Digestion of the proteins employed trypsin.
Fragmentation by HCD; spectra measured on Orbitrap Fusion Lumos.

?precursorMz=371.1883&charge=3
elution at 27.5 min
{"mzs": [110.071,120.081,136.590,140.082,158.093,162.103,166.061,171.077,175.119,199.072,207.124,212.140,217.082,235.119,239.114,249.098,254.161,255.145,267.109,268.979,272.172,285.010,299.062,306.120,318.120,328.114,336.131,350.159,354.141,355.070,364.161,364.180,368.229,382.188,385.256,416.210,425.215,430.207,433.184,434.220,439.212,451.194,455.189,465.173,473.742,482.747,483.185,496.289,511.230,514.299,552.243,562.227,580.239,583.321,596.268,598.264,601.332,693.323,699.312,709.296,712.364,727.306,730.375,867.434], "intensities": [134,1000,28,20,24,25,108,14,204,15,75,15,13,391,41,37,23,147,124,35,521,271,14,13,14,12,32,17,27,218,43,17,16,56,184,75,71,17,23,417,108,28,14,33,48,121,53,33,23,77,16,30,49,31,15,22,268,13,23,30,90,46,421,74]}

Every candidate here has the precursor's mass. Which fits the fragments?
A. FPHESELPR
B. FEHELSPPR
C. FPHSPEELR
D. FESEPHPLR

Answer: A

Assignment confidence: almost certain, 99%
Fragment annotation: 110.071: immonium H; 120.081: immonium F; 136.590: y2^2; 158.093: y1-NH3; 175.119: y1; 199.072: int(ES-H2O); 207.124: int(PH-CO); 217.082: int(ES); 235.119: int(PH); 239.114: int(HE-CO); 249.098: int(HE-H2O); 254.161: y2-H2O; 255.145: y2-NH3; 267.109: int(HE); 272.172: y2; 336.131: int(HES-H2O); 354.141: int(HES); 364.161: int(PHE); 364.180: b3-H2O; 368.229: y3-NH3; 382.188: b3; 385.256: y3; 425.215: y7-H2O^2; 434.220: y7^2; 451.194: int(PHES); 473.742: y8-H2O^2; 482.747: y8^2; 483.185: int(HESE); 496.289: y4-H2O; 511.230: b4; 514.299: y4; 580.239: int(PHESE); 583.321: y5-H2O; 598.264: b5; 601.332: y5; 693.323: int(PHESEL); 699.312: a6; 709.296: b6-H2O; 712.364: y6-H2O; 727.306: b6; 730.375: y6; 867.434: y7